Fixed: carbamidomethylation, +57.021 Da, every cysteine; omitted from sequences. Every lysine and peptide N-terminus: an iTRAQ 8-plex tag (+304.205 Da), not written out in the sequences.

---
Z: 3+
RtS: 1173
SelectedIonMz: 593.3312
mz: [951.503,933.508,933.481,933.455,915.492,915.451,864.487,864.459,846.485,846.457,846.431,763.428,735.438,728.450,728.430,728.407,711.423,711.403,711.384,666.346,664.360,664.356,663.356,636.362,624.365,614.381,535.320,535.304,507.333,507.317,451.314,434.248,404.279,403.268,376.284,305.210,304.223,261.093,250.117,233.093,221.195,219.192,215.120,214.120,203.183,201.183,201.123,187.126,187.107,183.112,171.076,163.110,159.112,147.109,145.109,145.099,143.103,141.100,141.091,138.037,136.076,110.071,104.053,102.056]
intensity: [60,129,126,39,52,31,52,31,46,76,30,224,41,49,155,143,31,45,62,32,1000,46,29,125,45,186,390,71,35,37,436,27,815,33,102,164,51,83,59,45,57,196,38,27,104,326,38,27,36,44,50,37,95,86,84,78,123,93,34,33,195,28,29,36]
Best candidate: VMEVTSVNYK
ID confidence: very high
Calculated monoisotopic mass: 1776.9905 Da | Mass error: -10.5 ppm | Order taken from the database: none
Annotated peaks: 102.056 imm. E, 104.053 imm. M, 136.076 imm. Y, 159.112 SV-CO internal, 183.112 VT-H2O internal, 187.107 SV internal, 201.123 VT internal, 305.210 whole tag, 376.284 a1, 404.279 b1, 451.314 y1, 507.333 a2, 535.320 b2, 614.381 y2, 636.362 a3, 664.360 b3, 711.403 y3-NH3, 728.430 y3, 735.438 a4, 763.428 b4, 846.457 b5-H2O, 864.487 b5, 933.508 b6-H2O, 951.503 b6

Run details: In terms of species, the sample is from Arachis hypogaea. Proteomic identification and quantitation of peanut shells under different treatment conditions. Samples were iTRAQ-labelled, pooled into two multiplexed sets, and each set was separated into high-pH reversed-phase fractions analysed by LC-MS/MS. The sample: run type: fraction series; material: shell; extract: high-pH reversed-phase peptide fraction; itraq channels: mixed treatment conditions. The protease here was trypsin. MS used: TripleTOF 5600.